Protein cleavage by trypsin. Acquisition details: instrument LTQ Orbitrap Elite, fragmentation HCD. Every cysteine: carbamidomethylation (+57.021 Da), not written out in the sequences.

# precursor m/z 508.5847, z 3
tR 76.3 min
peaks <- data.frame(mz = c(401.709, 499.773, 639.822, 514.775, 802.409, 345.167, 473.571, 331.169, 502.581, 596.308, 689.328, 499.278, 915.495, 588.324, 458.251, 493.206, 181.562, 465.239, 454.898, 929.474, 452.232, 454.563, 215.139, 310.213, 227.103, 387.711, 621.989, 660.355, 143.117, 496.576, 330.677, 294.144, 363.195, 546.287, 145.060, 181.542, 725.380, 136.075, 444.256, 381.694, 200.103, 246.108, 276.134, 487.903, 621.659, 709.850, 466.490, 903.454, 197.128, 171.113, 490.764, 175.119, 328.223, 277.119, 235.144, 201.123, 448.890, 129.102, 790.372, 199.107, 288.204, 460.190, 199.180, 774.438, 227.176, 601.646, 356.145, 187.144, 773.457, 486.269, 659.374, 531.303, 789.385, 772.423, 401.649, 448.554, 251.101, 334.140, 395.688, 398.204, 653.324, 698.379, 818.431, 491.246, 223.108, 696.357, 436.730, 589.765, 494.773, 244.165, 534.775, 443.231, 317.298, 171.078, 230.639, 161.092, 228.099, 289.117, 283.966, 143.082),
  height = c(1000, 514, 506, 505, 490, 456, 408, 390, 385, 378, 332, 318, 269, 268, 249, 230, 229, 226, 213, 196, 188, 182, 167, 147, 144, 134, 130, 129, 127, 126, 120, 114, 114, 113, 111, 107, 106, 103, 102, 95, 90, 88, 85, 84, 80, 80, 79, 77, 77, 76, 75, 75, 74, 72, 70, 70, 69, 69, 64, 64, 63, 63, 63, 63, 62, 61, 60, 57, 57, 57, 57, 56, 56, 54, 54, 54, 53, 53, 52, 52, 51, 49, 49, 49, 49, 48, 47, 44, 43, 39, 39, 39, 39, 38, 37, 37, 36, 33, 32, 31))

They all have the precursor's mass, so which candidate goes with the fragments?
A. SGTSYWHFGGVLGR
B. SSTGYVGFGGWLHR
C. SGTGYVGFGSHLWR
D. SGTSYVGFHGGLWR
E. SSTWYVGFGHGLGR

Choice D, SGTSYVGFHGGLWR.

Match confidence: secure, 99%
Explained peaks: 175.119 (y(1)), 531.303 (y(4)), 588.324 (y(5)), 725.380 (y(6)), 363.195 (y(6)(2+)), 436.730 (y(7)(2+)), 929.474 (y(8)), 465.239 (y(8)(2+)), 514.775 (y(9)(2+)), 596.308 (y(10)(2+)), 639.822 (y(11)(2+)), 145.060 (b(2)), 246.108 (b(3)), 709.850 (y(13)-18(2+)), 228.099 (b(3)-18), 502.581 (prec-18(3+)), 136.075 (imm Y)